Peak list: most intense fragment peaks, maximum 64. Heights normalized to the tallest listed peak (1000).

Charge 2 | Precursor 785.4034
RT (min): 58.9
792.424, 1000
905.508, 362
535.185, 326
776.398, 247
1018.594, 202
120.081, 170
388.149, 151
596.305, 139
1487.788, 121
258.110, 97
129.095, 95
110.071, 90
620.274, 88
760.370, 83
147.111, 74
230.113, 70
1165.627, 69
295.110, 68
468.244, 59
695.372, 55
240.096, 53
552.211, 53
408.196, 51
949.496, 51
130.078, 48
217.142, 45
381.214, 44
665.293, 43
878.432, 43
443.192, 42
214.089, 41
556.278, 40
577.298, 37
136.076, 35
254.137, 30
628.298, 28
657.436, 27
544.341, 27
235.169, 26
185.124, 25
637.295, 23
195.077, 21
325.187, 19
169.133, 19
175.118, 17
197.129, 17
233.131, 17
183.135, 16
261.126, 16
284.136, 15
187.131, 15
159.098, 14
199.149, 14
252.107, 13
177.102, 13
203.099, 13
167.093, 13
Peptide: QEFM(ox)ILPVGASSFK - confident
Mods: oxidation on M4
Calculated mass: 1568.7909 Da
Precursor error: +0.9 ppm
Explained intensity: 76%
Backbone bonds with an ion: 10 of 13
Specificity: one end was not made by the enzyme
Residues whose order the peaks leave open: Q1-E2, G9-A10, S12-F13
Marked peaks:
792.424, 1000 "y8"
905.508, 362 "y9"
535.185, 326 "b4-NH3"
776.398, 247 "prec-H2O++"
1018.594, 202 "y10"
120.081, 170 "immonium F"
388.149, 151 "b3-NH3"
596.305, 139 "y6"
1487.788, 121 "unknown"
258.110, 97 "b2"
129.095, 95 "unknown"
110.071, 90 "unknown"
620.274, 88 "unknown"
760.370, 83 "b6-H2O"
147.111, 74 "y1"
230.113, 70 "a2"
1165.627, 69 "y11"
295.110, 68 "internal FM(ox)"
468.244, 59 "y4"
695.372, 55 "y7"
240.096, 53 "b2-H2O"
552.211, 53 "b4"
408.196, 51 "internal FM(ox)I"
949.496, 51 "unknown"
130.078, 48 "unknown"
217.142, 45 "unknown"
381.214, 44 "y3"
665.293, 43 "b5"
878.432, 43 "unknown"
443.192, 42 "unknown"
214.089, 41 "unknown"
556.278, 40 "unknown"
577.298, 37 "unknown"
136.076, 35 "unknown"
254.137, 30 "unknown"
628.298, 28 "unknown"
657.436, 27 "unknown"
544.341, 27 "unknown"
235.169, 26 "unknown"
185.124, 25 "unknown"
637.295, 23 "unknown"
195.077, 21 "unknown"
325.187, 19 "internal PVGA"
169.133, 19 "internal PV-CO"
175.118, 17 "unknown"
197.129, 17 "internal PV"
233.131, 17 "internal M(ox)I-CO"
183.135, 16 "unknown"
261.126, 16 "internal M(ox)I"
284.136, 15 "unknown"
187.131, 15 "unknown"
159.098, 14 "unknown"
199.149, 14 "unknown"
252.107, 13 "unknown"
177.102, 13 "unknown"
203.099, 13 "unknown"
167.093, 13 "unknown"

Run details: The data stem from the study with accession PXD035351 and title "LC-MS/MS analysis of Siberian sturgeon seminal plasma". The sample analysed here came from Acipenser baerii. Seminal plasma by double centrifugation, 3 kDa concentration; TCEP reduction, MMTS alkylation, trypsin digestion, HLB desalting; Evosep One with C18 column, Orbitrap Exploris 480 DDA HCD, four MS1 ranges (350-600, 600-800, 800-1400, 350-1400 m/z). Sample conditions: material: seminal plasma; treatment: LH-RH injection. Cleavage enzyme: trypsin. The measurements were made on Orbitrap Exploris 480.